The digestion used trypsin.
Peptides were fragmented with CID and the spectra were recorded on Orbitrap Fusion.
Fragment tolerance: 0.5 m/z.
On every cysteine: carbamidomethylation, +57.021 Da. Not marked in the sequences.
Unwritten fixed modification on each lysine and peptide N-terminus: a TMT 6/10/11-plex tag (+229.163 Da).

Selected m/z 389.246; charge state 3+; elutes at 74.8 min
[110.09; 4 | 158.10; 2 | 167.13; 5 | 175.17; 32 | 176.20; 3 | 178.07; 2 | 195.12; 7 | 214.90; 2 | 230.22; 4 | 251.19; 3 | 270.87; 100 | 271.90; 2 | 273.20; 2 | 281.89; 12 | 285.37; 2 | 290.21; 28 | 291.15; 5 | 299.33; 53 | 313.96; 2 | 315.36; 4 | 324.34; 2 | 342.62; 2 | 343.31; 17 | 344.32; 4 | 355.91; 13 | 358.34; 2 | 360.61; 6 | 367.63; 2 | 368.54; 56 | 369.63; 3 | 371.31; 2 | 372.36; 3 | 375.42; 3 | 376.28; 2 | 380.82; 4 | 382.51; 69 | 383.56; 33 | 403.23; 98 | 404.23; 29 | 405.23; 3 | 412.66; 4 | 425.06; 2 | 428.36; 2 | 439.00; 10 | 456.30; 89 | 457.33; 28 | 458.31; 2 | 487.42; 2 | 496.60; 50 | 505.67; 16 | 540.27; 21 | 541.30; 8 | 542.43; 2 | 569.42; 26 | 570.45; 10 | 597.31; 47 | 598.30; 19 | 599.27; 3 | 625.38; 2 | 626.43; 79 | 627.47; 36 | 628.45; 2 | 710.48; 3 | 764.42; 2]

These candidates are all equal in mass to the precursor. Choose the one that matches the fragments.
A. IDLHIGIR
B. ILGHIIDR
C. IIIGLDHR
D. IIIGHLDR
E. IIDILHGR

IIIGHLDR, choice D. b and y ion matches: 5 for A, 11 for B, 13 for C, 17 for D and 8 for E.

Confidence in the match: confident
Interpreted peaks: 175.17 y1, 290.21 y2, 403.23 y3, 540.27 y4, 270.87 y4++, 597.31 y5, 299.33 y5++, 710.48 y6, 355.91 y6++, 343.31 b1, 456.30 b2, 569.42 b3, 626.43 b4, 382.51 b5++, 439.00 b6++, 496.60 b7++, 110.09 Imm-H, 404.23 y3 isotope, 457.33 b2 isotope, 541.30 y4 isotope, 570.45 b3 isotope, 598.30 y5 isotope, 627.47 b4 isotope